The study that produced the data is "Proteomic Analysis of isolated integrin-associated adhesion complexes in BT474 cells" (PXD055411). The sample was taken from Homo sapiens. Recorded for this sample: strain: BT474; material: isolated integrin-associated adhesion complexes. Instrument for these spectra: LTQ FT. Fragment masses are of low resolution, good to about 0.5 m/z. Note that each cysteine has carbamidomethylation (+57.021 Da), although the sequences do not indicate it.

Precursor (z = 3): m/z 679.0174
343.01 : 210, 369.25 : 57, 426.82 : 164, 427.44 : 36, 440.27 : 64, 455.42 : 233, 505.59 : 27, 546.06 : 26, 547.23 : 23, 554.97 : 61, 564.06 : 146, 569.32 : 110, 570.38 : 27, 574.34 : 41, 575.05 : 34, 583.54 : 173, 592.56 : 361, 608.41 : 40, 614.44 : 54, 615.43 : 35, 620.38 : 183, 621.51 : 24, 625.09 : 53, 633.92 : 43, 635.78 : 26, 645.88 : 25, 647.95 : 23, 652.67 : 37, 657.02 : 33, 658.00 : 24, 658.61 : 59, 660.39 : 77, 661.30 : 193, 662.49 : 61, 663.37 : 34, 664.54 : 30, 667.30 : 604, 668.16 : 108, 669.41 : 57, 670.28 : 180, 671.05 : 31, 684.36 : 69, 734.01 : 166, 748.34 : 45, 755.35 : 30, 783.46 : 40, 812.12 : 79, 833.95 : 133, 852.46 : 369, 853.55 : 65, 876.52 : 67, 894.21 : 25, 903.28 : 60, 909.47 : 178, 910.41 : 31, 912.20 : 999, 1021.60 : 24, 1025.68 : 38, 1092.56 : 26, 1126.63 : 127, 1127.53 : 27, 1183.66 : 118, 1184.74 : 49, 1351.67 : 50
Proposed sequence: IVAERPGTNSTGPAPM[+15.9949]APPR [0.90]; or IVAERPGTNSTGPAP[+15.9949]MAPPR [0.10]
Same sequence; the site is what is uncertain.
Modified residues: oxidation on M16
Molecular formula: C86H143N27O28S
Theoretical neutral mass: 2034.0317 Da
Precursor error: -0.6 ppm
Matched intensity: 72%
Protein: Transcription intermediary factor 1-beta (TRIM28, Q13263)
Species: Homo sapiens
What each peak is for the leading candidate:
- y3+ +PPR, 369.25
- y4+ +A, 440.27
- y6+ +PM[+15.9949], 684.36
- y6++, 343.01
- y7+ +A, 755.35
- y8+ +P, 852.46
- y8++, 426.82
- y9+ +G, 909.47
- y9++, 455.42
- y13++, 657.02
- y15++ +PG, 734.01
- y16++ +R, 812.12
- y17++ +E, 876.52
- y18++ +A, 912.20
- b5+, 569.32
- b10+, 1025.68
- b11+ +T, 1126.63
- b11++, 564.06
- b12+ +G, 1183.66
- b12++, 592.56
- b14+ +PA, 1351.67
- b17++ +PM[+15.9949]A, 833.95
- b12-H2O++, 583.54
- y6-NH3+ or b14-H2O++, 667.30
- y8+ isotope, 853.55
- y9+ isotope, 910.41
- b11+ isotope, 1127.53
- b12+ isotope, 1184.74